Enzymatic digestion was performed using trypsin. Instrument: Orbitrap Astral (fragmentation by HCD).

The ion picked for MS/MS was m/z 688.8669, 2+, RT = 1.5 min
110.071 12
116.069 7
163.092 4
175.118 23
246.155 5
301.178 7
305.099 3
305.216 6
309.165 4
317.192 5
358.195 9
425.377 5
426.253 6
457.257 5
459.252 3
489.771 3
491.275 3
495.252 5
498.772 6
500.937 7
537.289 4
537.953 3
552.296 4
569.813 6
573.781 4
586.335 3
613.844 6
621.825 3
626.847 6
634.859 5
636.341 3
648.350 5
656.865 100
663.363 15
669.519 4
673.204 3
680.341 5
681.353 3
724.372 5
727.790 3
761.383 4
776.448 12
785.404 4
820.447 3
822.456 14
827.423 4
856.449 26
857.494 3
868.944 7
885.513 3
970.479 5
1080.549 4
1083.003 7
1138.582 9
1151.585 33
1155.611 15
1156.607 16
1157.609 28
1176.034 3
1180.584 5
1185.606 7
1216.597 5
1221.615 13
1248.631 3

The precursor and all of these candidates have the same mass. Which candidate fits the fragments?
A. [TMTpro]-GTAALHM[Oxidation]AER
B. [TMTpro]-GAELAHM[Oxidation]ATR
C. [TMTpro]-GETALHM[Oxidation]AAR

(C)
Counting the matched b and y ions gives 2 for A, 1 for B and 8 for C.

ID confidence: 99%
Explained peaks: {"imm H": 110.07, "y1": 175.12, "y2": 246.16, "y3": 317.19, "b6^2+": 457.26, "b2": 491.28, "y5-64": 537.29, "parent-64^2+": 656.87, "b4": 663.36, "b5": 776.45, "y7": 785.40, "y8-64": 822.46}